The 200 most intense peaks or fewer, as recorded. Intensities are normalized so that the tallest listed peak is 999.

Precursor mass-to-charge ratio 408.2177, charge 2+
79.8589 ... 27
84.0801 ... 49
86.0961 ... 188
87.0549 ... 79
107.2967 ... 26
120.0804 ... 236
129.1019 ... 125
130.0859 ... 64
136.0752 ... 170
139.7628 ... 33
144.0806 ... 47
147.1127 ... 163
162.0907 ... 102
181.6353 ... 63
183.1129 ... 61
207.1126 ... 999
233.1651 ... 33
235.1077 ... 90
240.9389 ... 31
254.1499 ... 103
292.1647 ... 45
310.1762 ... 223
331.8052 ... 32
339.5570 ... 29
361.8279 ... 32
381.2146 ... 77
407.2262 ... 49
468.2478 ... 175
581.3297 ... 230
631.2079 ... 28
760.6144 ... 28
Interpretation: SFLSAYK [99%]
Formula: C39H58N8O11 | Calculated mass: 814.4225 Da | Precursor mass error: -2.0 ppm | Backbone bonds with an ion: 5 of 6 | Observed mass: 814.421 Da | Specificity: one end was not made by the enzyme | Residues whose order the peaks leave open: S1-F2
Peak identities: 147.11 [y(1)]; 310.18 [y(2)]; 381.21 [y(3)]; 468.25 [y(4)]; 581.33 [y(5)]; 235.11 [b(2)]; 129.10 [y(1)-H2O]; 130.09 [y(1)-NH3]; 292.16 [y(2)-H2O]; 207.11 [a(2)]; 84.08 [imm K-NH3]; 86.10 [imm L/I]; 120.08 [imm F]; 136.08 [imm Y]

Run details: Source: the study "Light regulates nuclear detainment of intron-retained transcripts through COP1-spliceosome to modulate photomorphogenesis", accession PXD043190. Sampled organism(s): Arabidopsis thaliana. Experimental condition: genotype: DCS2 overexpression (YFP tag); treatment: immunoprecipitation bait DCS2 (YFP tag). Protein cleavage by trypsin. The peptide ions were fragmented by HCD; the mass spectrometer was Orbitrap Fusion.